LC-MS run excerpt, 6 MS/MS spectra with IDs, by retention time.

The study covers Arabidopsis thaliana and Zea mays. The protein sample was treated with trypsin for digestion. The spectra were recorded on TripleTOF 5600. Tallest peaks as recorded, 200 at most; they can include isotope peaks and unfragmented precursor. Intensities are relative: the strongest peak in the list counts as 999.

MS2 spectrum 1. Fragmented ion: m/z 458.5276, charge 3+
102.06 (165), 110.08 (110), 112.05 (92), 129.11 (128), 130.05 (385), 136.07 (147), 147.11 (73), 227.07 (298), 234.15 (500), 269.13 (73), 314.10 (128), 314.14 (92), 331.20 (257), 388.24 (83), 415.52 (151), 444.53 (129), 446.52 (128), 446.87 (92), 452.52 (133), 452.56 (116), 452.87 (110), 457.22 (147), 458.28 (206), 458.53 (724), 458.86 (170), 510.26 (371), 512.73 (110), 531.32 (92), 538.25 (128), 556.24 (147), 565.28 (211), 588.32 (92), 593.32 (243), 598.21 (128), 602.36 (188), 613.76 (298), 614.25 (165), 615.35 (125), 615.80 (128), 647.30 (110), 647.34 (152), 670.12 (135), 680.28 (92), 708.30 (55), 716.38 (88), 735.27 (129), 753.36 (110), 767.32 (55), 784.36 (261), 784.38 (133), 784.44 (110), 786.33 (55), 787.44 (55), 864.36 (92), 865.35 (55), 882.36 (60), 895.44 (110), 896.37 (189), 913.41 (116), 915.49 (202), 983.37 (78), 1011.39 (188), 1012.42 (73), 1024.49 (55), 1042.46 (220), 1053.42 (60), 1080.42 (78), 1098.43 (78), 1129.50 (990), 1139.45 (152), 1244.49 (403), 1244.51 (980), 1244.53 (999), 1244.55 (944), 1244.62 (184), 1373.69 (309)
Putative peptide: [Acetyl]-SDSEEHHFESK
Probability: 0.99
Other contenders: nothing close
Molecular formula: C57H80N16O24
Fragment ions:
- b1, 130.05
- y1, 147.11
- b2-18, 227.07
- y2, 234.15
- b3-18, 314.10
- y10(3+), 415.52
- p-18(3+), 452.52
- p-17(3+), 452.87
- p(3+), 458.53
- y4, 510.26
- y8-18(2+), 512.73
- y9-18(2+), 556.24
- y10-18(2+), 613.76
- b10(2+), 614.25
- y5, 647.30
- y6-17, 767.32
- y6, 784.36
- y7-18, 895.44
- y7-17, 896.37
- y7, 913.41
- b8, 1011.39
- y8, 1042.46
- y9, 1129.50
- y10, 1244.51

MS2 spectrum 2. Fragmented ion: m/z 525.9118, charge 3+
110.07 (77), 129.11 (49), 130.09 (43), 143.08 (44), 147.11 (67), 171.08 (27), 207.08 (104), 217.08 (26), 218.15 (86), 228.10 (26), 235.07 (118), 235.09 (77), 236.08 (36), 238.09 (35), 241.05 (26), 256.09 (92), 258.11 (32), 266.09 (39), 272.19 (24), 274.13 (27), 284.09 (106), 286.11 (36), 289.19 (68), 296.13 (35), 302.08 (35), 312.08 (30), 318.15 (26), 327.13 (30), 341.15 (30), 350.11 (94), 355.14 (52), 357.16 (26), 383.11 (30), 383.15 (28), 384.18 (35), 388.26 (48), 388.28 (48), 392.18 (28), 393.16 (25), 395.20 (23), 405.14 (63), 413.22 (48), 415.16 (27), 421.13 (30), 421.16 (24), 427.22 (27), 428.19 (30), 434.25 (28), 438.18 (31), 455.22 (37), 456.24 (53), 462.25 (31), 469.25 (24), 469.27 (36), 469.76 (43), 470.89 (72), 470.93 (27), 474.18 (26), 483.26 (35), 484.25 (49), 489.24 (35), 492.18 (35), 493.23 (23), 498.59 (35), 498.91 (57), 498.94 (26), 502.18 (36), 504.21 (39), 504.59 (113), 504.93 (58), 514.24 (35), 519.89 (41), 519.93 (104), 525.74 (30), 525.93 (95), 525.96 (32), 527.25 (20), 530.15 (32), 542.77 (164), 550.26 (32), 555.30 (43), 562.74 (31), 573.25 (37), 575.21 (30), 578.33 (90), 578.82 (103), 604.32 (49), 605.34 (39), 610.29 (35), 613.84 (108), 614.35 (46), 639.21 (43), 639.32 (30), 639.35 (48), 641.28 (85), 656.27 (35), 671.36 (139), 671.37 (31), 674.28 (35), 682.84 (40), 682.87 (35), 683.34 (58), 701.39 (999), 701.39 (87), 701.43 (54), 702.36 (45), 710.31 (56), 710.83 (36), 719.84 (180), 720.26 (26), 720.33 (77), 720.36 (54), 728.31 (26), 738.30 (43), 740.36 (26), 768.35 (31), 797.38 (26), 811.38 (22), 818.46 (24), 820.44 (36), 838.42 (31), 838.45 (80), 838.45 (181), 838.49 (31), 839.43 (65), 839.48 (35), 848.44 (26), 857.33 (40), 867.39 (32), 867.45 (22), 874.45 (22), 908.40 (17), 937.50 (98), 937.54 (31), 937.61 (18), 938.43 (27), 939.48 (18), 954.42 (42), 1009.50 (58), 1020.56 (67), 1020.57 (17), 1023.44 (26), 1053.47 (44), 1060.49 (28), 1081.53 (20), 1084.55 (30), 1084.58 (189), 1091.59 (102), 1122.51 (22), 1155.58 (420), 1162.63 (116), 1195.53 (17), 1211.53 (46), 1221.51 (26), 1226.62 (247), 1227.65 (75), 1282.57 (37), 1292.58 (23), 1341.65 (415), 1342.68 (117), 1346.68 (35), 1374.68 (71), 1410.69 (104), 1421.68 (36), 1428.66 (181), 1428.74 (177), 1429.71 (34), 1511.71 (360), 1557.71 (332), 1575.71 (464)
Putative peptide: M[Oxidation]SDAAM[Oxidation]VHPSEVAAK
Probability: 0.99
Other contenders: nothing close
Molecular formula: C64H106N18O24S2
Fragment ions:
- Imm-H, 110.07
- y1-18, 129.11
- y1-17, 130.09
- int(AA), 143.08
- y1, 147.11
- a2, 207.08
- int(SE), 217.08
- y2, 218.15
- b2, 235.07
- b2 M+1, 236.08
- int(DAA), 258.11
- b3-64, 286.11
- y3, 289.19
- b3, 350.11
- y4, 388.26
- int(DAAM[Oxidation]), 405.14
- b4, 421.13
- b8(2+), 438.18
- y9(2+), 469.27
- b5-18, 474.18
- b5, 492.18
- p-18(3+), 519.89
- y10(2+), 542.77
- b6-64, 575.21
- y6, 604.32
- b6, 639.21
- b7-64, 674.28
- y7, 701.39
- b7-18, 720.26
- b7, 738.30
- y8-18, 820.44
- y8, 838.45
- b8-18, 857.33
- b9-64, 908.40
- y9, 937.50
- y10-64, 1020.56
- y10, 1084.58
- y11-64, 1091.59
- y11, 1155.58
- y12-64, 1162.63
- y12, 1226.62
- y13, 1341.65
- y14-18, 1410.69
- y14, 1428.66
- p, 1575.71

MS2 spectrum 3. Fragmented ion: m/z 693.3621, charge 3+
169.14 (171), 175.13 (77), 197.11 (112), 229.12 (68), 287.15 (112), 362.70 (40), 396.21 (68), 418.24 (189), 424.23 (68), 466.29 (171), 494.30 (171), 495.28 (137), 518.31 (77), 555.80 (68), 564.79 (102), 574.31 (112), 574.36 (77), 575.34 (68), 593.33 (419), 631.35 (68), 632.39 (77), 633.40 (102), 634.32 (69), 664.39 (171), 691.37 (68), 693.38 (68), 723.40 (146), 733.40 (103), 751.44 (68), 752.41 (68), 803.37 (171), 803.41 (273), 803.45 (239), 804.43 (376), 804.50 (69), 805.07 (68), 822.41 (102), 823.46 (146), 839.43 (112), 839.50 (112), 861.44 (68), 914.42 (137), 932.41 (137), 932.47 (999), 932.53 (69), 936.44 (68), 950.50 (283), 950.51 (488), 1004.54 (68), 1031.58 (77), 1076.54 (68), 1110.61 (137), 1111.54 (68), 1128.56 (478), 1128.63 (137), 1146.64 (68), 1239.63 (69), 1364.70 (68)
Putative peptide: VASHVVASAQPVEGDGGVGSVR
Probability: 0.90
Other contenders: nothing close
Molecular formula: C87H144N28O31
Fragment ions:
- y1, 175.13
- int(VE), 229.12
- y4, 418.24
- y12-18(2+), 555.80
- y12(2+), 564.79
- y6, 574.31
- b6-18, 575.34
- b6, 593.33
- y7, 631.35
- b7, 664.39
- b8-18, 733.40
- b8, 751.44
- y9, 803.41
- b9-18, 804.43
- b9, 822.41
- y10-18, 914.42
- y10, 932.47
- b10, 950.51
- y12-17, 1111.54
- y12, 1128.56
- b12-18, 1128.63
- b12, 1146.64
- y13-17, 1239.63

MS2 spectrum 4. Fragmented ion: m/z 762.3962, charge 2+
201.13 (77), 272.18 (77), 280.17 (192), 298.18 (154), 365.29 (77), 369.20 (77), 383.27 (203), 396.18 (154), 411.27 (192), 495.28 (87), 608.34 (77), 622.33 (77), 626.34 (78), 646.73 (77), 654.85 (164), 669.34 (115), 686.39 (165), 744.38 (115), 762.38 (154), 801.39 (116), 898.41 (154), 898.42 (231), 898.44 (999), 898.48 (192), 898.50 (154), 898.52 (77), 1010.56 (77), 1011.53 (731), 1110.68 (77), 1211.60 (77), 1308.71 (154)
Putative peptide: TNPTVIPDNSVNPR
Probability: 0.90
Other contenders: nothing close
Molecular formula: C64H106N20O23
Fragment ions:
- int(PTV-18), 280.17
- int(PTV), 298.18
- b6-18, 608.34
- y12(2+), 654.85
- y6-17, 669.34
- y7, 801.39
- y8, 898.44
- y9, 1011.53
- y12, 1308.71

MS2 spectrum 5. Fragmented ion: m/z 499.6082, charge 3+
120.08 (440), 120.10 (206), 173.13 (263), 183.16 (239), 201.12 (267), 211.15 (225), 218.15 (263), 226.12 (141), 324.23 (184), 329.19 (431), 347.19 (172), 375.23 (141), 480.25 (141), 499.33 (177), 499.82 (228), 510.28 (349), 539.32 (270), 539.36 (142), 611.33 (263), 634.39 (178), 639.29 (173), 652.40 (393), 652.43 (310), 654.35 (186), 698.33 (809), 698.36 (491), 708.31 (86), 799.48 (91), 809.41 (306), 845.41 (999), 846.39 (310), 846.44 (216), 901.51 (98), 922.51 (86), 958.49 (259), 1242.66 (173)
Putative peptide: SLQPIIFSTYEAK
Probability: 0.99
Other contenders: nothing close
Molecular formula: C70H109N15O21
Fragment ions:
- Imm-F, 120.08
- a2, 173.13
- b2, 201.12
- int(PI), 211.15
- y2, 218.15
- int(QP), 226.12
- int(PII), 324.23
- b3, 329.19
- y3, 347.19
- b5, 539.32
- y5, 611.33
- b6-18, 634.39
- b6, 652.40
- y6, 698.33
- b7, 799.48
- y7, 845.41
- y8, 958.49

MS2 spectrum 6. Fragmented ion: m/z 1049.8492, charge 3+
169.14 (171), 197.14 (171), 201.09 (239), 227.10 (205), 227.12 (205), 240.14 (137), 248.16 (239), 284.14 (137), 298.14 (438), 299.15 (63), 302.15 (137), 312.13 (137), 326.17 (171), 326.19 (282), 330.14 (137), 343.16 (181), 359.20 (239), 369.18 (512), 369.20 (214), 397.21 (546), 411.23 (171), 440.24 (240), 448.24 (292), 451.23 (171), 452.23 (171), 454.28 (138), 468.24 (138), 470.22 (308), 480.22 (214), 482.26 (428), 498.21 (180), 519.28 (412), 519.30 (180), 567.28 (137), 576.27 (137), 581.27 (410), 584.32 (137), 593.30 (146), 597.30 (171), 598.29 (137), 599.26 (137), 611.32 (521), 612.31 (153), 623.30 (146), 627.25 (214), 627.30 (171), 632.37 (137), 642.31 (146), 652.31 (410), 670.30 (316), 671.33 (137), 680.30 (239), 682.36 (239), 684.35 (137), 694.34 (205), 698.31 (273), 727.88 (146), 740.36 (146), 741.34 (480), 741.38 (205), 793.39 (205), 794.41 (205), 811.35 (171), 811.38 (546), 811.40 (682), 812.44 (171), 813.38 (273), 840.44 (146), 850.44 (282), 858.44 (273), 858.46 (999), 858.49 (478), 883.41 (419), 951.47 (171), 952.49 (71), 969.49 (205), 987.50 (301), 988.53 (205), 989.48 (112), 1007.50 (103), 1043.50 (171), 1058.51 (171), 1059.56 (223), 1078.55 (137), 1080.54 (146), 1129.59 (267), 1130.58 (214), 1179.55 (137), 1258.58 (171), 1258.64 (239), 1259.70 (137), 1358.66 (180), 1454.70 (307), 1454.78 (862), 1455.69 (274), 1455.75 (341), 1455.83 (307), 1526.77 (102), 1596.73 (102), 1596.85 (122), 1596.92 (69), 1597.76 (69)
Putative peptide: EAEPEAALPAAETEAAAAPVEAAEPEIAAETK
Probability: 0.99
Other contenders: nothing close
Molecular formula: C135H215N33O53 | Taxon: Zea mays
Fragment ions:
- b2, 201.09
- int(PAA), 240.14
- y2, 248.16
- int(AEP), 298.14
- a3, 302.15
- b3, 330.14
- int(EAAA), 343.16
- y3-18, 359.20
- int(PEAA), 369.18
- int(APVE), 397.21
- int(PEIA), 411.23
- y4, 448.24
- int(PVEAA), 468.24
- int(PAAET), 470.22
- int(PEAAL), 482.26
- y5, 519.28
- b6, 627.25
- y6, 632.37
- a7, 670.30
- b7-18, 680.30
- b7, 698.31
- y14(2+), 727.88
- b8-18, 793.39
- b8, 811.38
- y8-18, 840.44
- y8, 858.46
- y9-18, 969.49
- y9, 987.50
- y10, 1058.51
- y11, 1129.59
- y11 M+1, 1130.58
- b12, 1179.55
- y12, 1258.64
- y14, 1454.70
- y14 M+1, 1455.69
- y16, 1596.85